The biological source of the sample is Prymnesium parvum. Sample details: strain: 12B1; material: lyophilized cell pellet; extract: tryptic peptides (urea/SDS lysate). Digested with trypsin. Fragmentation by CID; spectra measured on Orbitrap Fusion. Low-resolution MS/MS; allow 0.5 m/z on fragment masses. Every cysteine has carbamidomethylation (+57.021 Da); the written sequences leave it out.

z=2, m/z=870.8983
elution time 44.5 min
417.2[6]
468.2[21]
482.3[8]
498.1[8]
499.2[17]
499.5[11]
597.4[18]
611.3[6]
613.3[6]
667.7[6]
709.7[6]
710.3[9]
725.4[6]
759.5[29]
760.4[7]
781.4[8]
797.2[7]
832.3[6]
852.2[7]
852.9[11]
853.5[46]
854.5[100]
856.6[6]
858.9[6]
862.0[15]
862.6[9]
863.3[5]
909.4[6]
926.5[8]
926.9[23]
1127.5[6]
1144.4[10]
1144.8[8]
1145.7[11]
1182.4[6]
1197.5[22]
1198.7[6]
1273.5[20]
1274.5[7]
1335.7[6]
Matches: {"TGTFHCQQAIEYGTK": "99%"}
Modified residues: only the fixed ones
Formula: C75H113N21O25S
Explained intensity: 29%
Bonds covered: 6 of 14
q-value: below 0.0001
Neutral mass: 1739.782 Da
Marked peaks: y(4) (468.2), y(5) (597.4), y(6) (710.3), y(7) (781.4), y(8) (909.4), y(10) (1197.5), b(7) (832.3), b(10) (1144.4), b(11) (1273.5), b(10)-NH3 (1127.5), prec-H2O²⁺ (862.0), y(10)+i (1198.7), b(11)+i (1274.5)